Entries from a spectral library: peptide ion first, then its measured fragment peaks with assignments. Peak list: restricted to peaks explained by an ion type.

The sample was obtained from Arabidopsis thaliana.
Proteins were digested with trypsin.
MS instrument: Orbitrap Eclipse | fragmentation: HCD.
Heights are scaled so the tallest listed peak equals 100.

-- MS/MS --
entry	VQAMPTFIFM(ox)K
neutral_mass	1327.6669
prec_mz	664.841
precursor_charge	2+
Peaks
120.0804=25 = imm. F
147.1132=5 = y_1
211.1073=27 = b_2-NH3
228.1335=85 = b_2
282.1437=10 = b_3-NH3
294.1474=8 = y_2
299.1712=100 = b_3
331.1430=8 = internal QAM
346.1762=11 = internal PTF
377.2191=18 = y_3-CH4SO
441.2168=27 = y_3
459.2601=10 = internal PTFI
554.3005=12 = y_4
606.3083=10 = y_10-H2O++
835.4709=47 = y_7-CH4SO
899.4689=71 = y_7
1030.4993=12 = y_8
1037.5479=31 = y_9-CH4SO
Conf.: very high, 99%

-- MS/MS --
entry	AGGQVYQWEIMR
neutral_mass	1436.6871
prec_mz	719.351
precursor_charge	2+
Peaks
175.1186=23 = y_1
186.0868=33 = b_3
314.1465=43 = b_4
413.2107=23 = b_5
734.3583=41 = y_5
862.4291=34 = y_6
1025.4840=100 = y_7
1124.5575=41 = y_8
Conf.: very high, 99%

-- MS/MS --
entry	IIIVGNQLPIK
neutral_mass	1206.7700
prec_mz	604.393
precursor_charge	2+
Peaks
86.0958=54 = imm. L/I
147.1125=11 = y_1
183.1479=5 = internal LP-CO
185.1641=26 = internal IV-CO
199.1797=100 = a_2
211.1449=6 = internal LP
213.1590=5 = internal IV
227.1746=87 = b_2
300.1304=8 = internal GNQ
340.2583=22 = b_3
357.2490=55 = y_3
413.2138=5 = internal GNQL
470.3354=9 = y_4
712.4278=7 = y_6
769.4557=74 = y_7
868.5220=60 = y_8
981.6072=68 = y_9
Conf.: very high, 99%

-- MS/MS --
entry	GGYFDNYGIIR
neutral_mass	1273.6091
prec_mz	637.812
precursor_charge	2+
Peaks
120.0802=37 = imm. F
136.0751=100 = imm. Y
175.1183=33 = y_1
278.1136=10 = b_3
458.3086=30 = y_4
621.3641=12 = y_5
735.4224=28 = y_6
850.4399=70 = y_7
997.5074=45 = y_8
Conf.: very high, 99%